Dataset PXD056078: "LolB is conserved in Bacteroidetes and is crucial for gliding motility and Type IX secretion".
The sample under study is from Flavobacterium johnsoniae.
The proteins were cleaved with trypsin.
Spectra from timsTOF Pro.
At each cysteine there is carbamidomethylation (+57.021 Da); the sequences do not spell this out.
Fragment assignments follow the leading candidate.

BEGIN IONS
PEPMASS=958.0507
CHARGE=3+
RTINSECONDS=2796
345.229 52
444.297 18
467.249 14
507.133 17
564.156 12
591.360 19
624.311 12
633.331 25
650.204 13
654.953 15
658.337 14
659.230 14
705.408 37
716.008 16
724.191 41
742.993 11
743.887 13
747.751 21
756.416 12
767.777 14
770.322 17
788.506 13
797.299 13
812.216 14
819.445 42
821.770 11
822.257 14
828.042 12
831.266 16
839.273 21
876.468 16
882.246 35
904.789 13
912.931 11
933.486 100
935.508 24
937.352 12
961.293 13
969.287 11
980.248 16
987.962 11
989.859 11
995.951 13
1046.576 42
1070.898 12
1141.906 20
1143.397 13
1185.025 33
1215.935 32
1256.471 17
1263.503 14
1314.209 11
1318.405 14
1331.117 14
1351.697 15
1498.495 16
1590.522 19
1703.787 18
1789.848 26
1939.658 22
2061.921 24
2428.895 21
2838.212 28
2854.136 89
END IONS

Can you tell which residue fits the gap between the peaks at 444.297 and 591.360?
The observed gap, 147.063, agrees with the residue mass of phenylalanine (F), 147.068.

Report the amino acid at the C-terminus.
Arginine, written R.

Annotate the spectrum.
345.229 (y3 +GLR) | 444.297 (y4 +V) | 591.360 (y5 +F) | 705.408 (y6 +N) | 819.445 (y7 +N) | 933.486 (y8 +N) | 467.249 (y8++) | 1046.576 (y9 +L) | 1351.697 (y12 +SSM) | 1789.848 (y16) | 995.951 (y19++ +SGG) | 2061.921 (y20 +A) | 507.133 (b4) | 564.156 (b5 +G) | 724.191 (b6 +C) | 882.246 (b8 +SA) | 969.287 (b9 +S) | 1939.658 (b19) | 2428.895 (b23) | 624.311 (y11-NH3++) | 1590.522 (b16-H2O)

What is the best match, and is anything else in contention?
CDACGCSASGGSM(ox)GFSSMLNNNFVGLR
Match confidence: 0.90
Other candidates: CDACGCSASGGSMGFSSM(ox)LNNNFVGLR (0.10)
Too few site-determining ions to place the modification firmly.